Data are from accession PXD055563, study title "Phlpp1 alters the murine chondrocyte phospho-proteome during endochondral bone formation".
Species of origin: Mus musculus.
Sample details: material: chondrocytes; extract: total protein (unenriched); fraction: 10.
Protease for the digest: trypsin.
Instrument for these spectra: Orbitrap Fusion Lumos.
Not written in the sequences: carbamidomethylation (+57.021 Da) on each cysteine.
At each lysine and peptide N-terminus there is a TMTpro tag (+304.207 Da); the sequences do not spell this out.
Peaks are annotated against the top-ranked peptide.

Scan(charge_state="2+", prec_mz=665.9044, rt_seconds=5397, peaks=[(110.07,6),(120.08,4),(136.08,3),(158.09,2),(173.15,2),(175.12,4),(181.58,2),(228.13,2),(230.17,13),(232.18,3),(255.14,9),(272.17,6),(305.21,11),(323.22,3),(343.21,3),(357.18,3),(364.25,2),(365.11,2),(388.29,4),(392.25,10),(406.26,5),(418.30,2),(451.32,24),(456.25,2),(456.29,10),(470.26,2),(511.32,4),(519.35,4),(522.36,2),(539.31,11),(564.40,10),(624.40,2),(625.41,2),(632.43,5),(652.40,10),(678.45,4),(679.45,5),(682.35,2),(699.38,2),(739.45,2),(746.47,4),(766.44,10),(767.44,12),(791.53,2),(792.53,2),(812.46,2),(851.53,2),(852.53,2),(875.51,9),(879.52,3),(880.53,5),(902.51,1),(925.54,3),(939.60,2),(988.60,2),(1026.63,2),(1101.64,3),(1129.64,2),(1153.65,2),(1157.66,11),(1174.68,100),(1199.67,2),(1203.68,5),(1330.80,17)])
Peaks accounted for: 158.09 y1-NH3, 175.12 y1, 255.14 y2-NH3, 272.17 y2, 305.21 intact tag, 343.21 y3, 406.26 b1, 456.29 y4, 519.35 b2, 632.43 b3, 682.35 y6-NH3, 699.38 y6, 746.47 b4, 812.46 y7, 875.51 b5, 925.54 y8, 988.60 b6, 1330.80 p
Peptide call: TILNELAPR - 99%
Mods: only the fixed ones
Precursor error: +0.1 ppm
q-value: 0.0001
From protein: COMM domain-containing protein 2 (Commd2, Q8BXC6)
Location: 112-120
Species: Mus musculus